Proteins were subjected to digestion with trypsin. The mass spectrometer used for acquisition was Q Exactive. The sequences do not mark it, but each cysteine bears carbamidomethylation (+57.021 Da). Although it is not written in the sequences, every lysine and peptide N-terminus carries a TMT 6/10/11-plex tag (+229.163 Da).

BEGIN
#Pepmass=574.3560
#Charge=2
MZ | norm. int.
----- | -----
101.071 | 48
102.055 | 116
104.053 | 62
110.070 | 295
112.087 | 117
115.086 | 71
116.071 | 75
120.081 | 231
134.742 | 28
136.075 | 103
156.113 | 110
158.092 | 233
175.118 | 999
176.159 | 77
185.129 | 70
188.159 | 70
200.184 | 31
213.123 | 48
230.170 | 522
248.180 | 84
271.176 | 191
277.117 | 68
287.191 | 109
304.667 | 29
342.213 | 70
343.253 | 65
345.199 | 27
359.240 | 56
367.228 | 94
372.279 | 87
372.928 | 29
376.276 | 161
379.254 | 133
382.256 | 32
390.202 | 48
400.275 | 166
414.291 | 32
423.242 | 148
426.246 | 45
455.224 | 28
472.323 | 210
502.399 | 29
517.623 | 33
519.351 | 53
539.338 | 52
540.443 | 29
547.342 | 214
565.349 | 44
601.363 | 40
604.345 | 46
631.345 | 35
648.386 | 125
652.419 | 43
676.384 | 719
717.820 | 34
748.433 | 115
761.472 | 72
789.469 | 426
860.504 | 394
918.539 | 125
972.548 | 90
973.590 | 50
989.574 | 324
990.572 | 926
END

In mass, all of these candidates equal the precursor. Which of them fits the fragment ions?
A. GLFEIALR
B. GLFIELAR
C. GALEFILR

A

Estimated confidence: firm, 99%
Peak assignments:
* 102.055 = imm. E
* 112.087 = imm. R-NH3
* 120.081 = imm. F
* 158.092 = y1-NH3
* 175.118 = y1
* 185.129 = int(IA)
* 230.170 = intact tag
* 271.176 = y2-NH3
* 277.117 = int(FE)
* 287.191 = b1
* 342.213 = y3-NH3
* 359.240 = y3
* 372.279 = a2
* 390.202 = int(LFE)
* 400.275 = b2
* 472.323 = y4
* 519.351 = a3
* 547.342 = b3
* 565.349 = precursor-H2O++
* 601.363 = y5
* 648.386 = a4
* 676.384 = b4
* 748.433 = y6
* 761.472 = a5
* 789.469 = b5
* 860.504 = b6
* 973.590 = b7